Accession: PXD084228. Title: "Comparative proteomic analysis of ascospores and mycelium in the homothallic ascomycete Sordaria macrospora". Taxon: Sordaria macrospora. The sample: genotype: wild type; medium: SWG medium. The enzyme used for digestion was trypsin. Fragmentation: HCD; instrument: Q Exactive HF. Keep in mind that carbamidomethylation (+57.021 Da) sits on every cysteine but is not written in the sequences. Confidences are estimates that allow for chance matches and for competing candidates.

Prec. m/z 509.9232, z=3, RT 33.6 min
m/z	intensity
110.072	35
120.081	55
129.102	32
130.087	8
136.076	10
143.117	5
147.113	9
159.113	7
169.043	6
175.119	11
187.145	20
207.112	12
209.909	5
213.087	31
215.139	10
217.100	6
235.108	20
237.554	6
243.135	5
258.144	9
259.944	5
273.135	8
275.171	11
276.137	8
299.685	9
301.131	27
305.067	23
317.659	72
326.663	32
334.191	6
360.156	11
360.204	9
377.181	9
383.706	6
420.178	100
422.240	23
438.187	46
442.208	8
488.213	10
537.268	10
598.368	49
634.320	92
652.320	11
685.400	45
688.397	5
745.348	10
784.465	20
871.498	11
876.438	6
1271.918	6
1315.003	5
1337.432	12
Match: HYHITLEPDFQK (secure, 99%)
PTMs: none
Chemical formula: C71H102N18O20
Precursor mass error: -2.6 ppm
Matched intensity: 70%
Protein: Aminopeptidase (SMACR_00380, A0A8S8ZP02)
Protein's organism: Sordaria macrospora
Interpreted peaks: 110.072 imm. H | 120.081 imm. F | 129.102 y1-H2O | 130.087 y1-NH3 | 136.076 imm. Y | 147.113 y1 | 187.145 int. IT-CO | 213.087 int. PD | 215.139 int. IT | 243.135 int. LE | 258.144 y2-NH3 | 273.135 a2 | 275.171 y2 | 276.137 b4 2+ | 301.131 b2 | 317.659 y5 2+ | 326.663 b5 2+ | 360.156 int. PDF | 420.178 b3-H2O | 422.240 y3 | 438.187 b3 | 488.213 int. PDFQ | 537.268 y4 | 634.320 y5 | 652.320 b5 | 745.348 y6-H2O | 876.438 y7